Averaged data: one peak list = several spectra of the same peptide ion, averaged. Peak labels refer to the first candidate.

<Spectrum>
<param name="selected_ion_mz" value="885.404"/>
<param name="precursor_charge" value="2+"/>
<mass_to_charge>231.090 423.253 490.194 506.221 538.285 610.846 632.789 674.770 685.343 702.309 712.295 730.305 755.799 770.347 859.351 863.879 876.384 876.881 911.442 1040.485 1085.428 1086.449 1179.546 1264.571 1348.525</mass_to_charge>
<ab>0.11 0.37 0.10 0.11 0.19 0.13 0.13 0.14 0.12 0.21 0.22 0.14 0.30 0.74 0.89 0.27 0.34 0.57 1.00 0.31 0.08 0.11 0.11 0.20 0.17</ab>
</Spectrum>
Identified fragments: y3 423.25, y4 538.29, y5 685.34, y7 911.44, y8 1040.49, y10 1264.57, y10^2 632.79, y12^2 770.35, b2 231.09, b4 506.22, b6 730.31, b7 859.35, b9 1085.43, b12^2 755.80, b6-H2O 712.30, a6 702.31, parent-H2O^2 876.38, parent-NH3^2 876.88, b9 13C 1086.45
Suggested sequence: TEFQSHEPEFDYLK
Chance of being right: 0.99
Formula: C81H112N18O27 | Share of listed intensity explained: 87% | Bond coverage: 8 of 13 | Stretches of unproven order: T1-E2, F3-Q4, S5-H6, P8-E9, L13-K14

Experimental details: Sampled organism(s): Zea mays. Peptide fragmentation: CID.